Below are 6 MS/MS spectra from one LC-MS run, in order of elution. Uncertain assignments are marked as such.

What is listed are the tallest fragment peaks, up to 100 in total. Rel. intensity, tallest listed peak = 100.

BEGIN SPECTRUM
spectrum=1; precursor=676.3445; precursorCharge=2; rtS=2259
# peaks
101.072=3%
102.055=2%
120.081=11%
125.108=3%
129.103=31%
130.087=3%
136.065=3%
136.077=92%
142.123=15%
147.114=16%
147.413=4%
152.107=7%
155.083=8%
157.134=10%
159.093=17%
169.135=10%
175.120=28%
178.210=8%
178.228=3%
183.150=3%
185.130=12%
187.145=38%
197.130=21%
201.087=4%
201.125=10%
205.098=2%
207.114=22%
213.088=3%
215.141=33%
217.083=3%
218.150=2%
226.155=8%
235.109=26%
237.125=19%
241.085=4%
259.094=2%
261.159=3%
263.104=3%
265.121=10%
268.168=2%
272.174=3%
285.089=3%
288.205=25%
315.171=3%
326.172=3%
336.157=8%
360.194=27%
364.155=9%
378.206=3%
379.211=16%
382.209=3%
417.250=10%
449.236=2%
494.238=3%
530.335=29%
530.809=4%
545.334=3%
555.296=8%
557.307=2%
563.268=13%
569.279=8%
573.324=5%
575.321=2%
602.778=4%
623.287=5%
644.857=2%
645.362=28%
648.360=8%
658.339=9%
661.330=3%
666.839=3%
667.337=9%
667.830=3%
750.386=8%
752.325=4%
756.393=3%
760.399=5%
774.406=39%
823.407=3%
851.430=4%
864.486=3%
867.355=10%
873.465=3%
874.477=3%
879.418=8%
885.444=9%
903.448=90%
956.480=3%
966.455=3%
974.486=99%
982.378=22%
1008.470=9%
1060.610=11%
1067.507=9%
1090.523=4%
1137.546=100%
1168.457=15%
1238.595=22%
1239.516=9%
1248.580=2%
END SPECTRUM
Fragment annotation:
y1 +R: 175.120
y2 +L: 288.205
y3 +E: 417.250
y4 +L: 530.335
y5 +D: 645.362
y6 +E: 774.406
y7 +E: 903.448
y8 +A: 974.486
y9 +Y: 1137.546
y9++: 569.279
y10 +T: 1238.595
b2 +LT: 215.141
b3 +Y: 378.206
y6-H2O: 756.393
y7-H2O: 885.444
y8-H2O: 956.480
b2-H2O: 197.130
b3-H2O: 360.194
a2: 187.145
p-H2O++: 667.337
p-NH3++: 667.830
internal AE: 201.087
internal YA-CO: 207.114
internal YA: 235.109
internal TY-CO: 237.125
internal EE-H2O: 241.085
internal EE: 259.094
internal TY: 265.121
internal TYA: 336.157
internal YAE: 364.155
immonium E: 102.055
immonium Y: 136.077
Peptide: LTYAEEDLELR (99%)
Formula: C59H94N14O22 | Precursor mass error: +5.7 ppm | Bond coverage: 10 of 10 | Measured neutral mass: 1350.674 Da

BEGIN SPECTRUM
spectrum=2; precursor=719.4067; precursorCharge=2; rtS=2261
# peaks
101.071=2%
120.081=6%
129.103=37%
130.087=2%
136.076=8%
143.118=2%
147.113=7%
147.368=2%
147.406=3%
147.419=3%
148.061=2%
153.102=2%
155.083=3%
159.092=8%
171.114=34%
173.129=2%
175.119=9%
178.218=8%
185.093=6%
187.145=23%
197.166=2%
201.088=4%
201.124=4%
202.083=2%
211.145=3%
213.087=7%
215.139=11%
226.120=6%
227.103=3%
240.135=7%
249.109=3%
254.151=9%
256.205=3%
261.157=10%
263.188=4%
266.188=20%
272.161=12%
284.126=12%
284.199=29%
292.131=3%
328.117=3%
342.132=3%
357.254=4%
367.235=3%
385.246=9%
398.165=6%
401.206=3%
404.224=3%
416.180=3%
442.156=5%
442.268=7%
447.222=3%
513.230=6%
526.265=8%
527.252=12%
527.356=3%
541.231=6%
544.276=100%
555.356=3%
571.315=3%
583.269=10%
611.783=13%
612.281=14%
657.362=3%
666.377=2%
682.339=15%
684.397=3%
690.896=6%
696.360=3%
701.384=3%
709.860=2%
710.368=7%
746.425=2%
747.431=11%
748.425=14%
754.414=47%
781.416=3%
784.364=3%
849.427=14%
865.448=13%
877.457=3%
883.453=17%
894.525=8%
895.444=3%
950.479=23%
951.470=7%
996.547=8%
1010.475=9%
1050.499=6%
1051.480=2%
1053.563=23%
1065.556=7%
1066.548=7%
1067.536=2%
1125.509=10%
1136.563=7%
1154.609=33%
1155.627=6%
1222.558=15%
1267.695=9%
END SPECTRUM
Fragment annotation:
y1 +K: 147.113
y2 +N: 261.157
y4 +GE: 447.222
y5 +P: 544.276
y6 +L: 657.362
y7 +P: 754.414
y8 +E: 883.453
y9 +I: 996.547
y10 +G: 1053.563
y11 +T: 1154.609
y12 +I: 1267.695
b1 +(+42.01)-K: 171.114
b2 +I: 284.199
b3 +T: 385.246
b4 +G: 442.268
b5 +I: 555.356
b6 +E: 684.397
b8 +PL: 894.525
y1-H2O: 129.103
y1-NH3: 130.087
y5-H2O: 526.265
y5-NH3: 527.252
y8-H2O: 865.448
b2-H2O: 266.188
b3-H2O: 367.235
b6-H2O: 666.377
a1: 143.118
a2: 256.205
a3: 357.254
a5: 527.356
internal PG: 155.083
internal IT-CO: 187.145
internal PL: 211.145
internal IT: 215.139
internal EP: 227.103
internal ITG-H2O: 254.151
internal ITG: 272.161
internal PGE: 284.126
internal PGEN: 398.165
internal TGIE: 401.206
y11 13C: 1155.627
Peptide: (+42.01)-KITGIEPLPGENK (90%)
Formula: C64H108N16O21 | Precursor mass error: +7.9 ppm | Bond coverage: 11 of 12 | Measured neutral mass: 1436.799 Da

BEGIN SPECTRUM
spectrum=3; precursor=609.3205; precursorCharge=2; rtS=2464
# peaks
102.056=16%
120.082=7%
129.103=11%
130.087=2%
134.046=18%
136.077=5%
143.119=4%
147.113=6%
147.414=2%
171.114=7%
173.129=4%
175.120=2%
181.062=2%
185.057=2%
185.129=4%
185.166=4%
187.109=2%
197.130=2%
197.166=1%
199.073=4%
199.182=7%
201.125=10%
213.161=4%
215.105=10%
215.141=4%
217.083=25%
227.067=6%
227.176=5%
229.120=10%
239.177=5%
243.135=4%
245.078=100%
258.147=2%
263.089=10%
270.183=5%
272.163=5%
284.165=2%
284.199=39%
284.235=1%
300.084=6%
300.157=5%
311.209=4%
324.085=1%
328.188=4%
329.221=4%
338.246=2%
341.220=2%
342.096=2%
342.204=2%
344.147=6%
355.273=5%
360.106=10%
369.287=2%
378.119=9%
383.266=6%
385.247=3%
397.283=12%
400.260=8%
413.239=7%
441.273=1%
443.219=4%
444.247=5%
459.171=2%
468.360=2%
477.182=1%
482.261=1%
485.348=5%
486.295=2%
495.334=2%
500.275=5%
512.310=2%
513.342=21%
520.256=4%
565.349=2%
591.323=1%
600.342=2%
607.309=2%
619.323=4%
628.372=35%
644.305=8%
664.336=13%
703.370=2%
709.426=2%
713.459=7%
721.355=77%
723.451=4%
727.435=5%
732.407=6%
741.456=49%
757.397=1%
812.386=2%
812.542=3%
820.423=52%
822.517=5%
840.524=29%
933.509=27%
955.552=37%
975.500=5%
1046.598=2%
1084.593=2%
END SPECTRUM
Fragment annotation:
y1 +D: 134.046
y2 +E: 263.089
y3 +D: 378.119
y4 +V: 477.182
b3 +KSL: 329.221
b4 +A: 400.260
b5 +L: 513.342
b6 +D: 628.372
b7 +I: 741.456
b8 +V: 840.524
b9 +D: 955.552
b10 +E: 1084.593
y2-H2O: 245.078
y3-H2O: 360.106
y4-H2O: 459.171
b3-H2O: 311.209
b5-H2O: 495.334
b7-H2O: 723.451
b8-H2O: 822.517
a5: 485.348
a7: 713.459
internal SLA: 272.163
internal ALD: 300.157
internal DIV: 328.188
internal LDI: 342.204
internal VDE: 344.147
internal SLAL: 385.247
internal LALD: 413.239
internal LDIV: 441.273
internal DIVD: 443.219
immonium E: 102.056
Peptide: KSLALDIVDED (99%)
Formula: C52H88N12O21 | Precursor mass error: +6.4 ppm | Bond coverage: 8 of 10 | Measured neutral mass: 1216.626 Da

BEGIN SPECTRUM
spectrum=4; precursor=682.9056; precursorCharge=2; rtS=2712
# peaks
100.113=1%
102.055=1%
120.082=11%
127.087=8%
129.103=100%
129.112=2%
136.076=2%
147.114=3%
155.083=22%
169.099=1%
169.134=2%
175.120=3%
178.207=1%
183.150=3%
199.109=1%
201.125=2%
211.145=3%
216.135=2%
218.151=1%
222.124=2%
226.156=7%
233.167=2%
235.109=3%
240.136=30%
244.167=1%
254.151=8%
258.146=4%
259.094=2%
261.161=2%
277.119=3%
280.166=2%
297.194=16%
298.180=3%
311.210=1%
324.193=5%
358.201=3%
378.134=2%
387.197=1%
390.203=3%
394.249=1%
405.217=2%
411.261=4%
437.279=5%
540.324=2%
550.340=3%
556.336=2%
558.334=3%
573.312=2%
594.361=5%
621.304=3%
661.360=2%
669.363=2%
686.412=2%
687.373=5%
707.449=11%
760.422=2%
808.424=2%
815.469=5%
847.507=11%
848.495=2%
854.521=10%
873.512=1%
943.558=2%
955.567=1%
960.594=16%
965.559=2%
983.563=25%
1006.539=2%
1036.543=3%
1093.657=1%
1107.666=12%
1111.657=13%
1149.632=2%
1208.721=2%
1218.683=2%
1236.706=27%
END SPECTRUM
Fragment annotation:
y1 +K: 147.114
y2 +E(-18.01): 258.146
y3 +F: 405.217
y7: 815.469
y8 +K: 943.558
y10 +PA: 1111.657
y10++: 556.336
b2 +GP: 155.083
b3 +V: 254.151
b6 +PAK: 550.340
b9 +PTV: 847.507
b10 +L: 960.594
b11 +F: 1107.666
b12 +E(-18.01): 1218.683
y1-H2O: 129.103
y2-H2O: 240.136
y10-H2O: 1093.657
a2: 127.087
a3: 226.156
internal PTV-H2O: 280.166
internal PAK: 297.194
internal PTV: 298.180
internal PAKP: 394.249
internal PTVL: 411.261
internal PTVLF: 558.334
internal PAKPTV: 594.361
internal PTVLFE(-18.01): 669.363
immonium F: 120.082
Peptide: GPVPAKPTVLFE(-18.01)K (80%) or something else (20%)
Measured neutral mass: 1363.797 Da

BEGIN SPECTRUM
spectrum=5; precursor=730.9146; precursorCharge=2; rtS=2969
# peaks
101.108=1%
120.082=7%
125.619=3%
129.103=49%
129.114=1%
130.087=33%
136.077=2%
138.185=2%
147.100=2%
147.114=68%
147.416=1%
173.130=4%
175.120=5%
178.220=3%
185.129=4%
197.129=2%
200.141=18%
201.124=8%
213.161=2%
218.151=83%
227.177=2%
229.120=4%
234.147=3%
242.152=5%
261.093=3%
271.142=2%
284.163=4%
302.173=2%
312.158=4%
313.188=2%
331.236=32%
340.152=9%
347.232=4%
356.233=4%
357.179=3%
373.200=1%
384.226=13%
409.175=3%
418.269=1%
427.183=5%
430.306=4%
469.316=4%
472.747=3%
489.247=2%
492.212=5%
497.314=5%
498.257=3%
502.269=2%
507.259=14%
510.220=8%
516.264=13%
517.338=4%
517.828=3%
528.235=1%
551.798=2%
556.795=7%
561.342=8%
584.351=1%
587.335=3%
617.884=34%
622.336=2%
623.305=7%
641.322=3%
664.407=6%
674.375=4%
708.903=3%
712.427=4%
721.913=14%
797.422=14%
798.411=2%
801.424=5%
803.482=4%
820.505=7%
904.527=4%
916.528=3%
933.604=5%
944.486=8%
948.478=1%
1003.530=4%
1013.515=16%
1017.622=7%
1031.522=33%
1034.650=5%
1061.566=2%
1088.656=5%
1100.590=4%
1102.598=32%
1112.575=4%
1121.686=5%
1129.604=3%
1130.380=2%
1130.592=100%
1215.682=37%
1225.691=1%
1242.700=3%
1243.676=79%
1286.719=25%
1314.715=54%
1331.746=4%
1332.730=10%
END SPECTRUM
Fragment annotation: none
Peptide: unassigned
Measured neutral mass: 1459.815 Da

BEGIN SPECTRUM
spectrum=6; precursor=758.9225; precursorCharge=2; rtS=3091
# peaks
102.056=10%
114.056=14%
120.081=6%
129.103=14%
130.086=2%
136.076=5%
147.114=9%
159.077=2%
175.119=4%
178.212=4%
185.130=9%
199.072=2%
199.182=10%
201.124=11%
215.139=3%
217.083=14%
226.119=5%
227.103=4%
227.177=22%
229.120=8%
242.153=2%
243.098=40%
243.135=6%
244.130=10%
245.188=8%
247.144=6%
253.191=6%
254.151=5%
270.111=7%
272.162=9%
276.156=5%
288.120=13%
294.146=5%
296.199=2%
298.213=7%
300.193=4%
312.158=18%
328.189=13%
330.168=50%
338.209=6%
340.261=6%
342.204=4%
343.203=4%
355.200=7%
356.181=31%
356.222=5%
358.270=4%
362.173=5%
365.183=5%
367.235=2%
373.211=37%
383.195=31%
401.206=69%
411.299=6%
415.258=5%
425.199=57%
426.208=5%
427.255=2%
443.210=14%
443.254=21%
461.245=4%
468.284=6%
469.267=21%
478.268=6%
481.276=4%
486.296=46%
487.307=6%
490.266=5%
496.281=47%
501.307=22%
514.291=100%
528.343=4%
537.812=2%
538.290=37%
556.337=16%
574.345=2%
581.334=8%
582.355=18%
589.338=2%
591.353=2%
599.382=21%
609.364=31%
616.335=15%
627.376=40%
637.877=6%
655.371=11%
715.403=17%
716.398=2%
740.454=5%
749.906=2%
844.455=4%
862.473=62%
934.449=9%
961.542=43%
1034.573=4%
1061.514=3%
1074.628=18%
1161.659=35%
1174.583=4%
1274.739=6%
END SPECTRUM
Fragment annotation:
y1 +K: 147.114
y2 +E: 276.156
y3 +P: 373.211
y4 +K: 501.307
y5 +D: 616.335
y6 +V: 715.403
y7 +F: 862.473
y8 +V: 961.542
y8++: 481.276
y9 +L: 1074.628
y9++: 537.812
y10 +S: 1161.659
y10++: 581.334
y11 +L: 1274.739
y11++: 637.877
b1 +(+42.01)-A: 114.056
b2 +E: 243.098
b3 +L: 356.181
b6 +SLV: 655.371
y1-H2O: 129.103
y1-NH3: 130.086
y3-H2O: 355.200
y7-H2O: 844.455
b5-H2O: 538.290
a3: 328.189
a6: 627.376
internal SLV: 300.193
internal ELS-H2O: 312.158
internal ELS: 330.168
internal VDK: 343.203
internal FVD: 362.173
internal ELSL: 443.254
internal VFVD: 461.245
internal FVDK: 490.266
immonium E: 102.056
immonium F: 120.081
y6 13C: 716.398
Peptide: (+42.01)-AELSLVFVDKPEK (85%) or something else (15%)
Formula: C70H113N15O22 | Precursor mass error: +7.9 ppm | Bond coverage: 12 of 12 | Measured neutral mass: 1515.830 Da

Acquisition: Experimental condition: run type: standard; material: synthetic tryptic peptide pool. Which instrument and fragmentation? Orbitrap Fusion ETD and HCD. These are synthetic peptides, not a digest.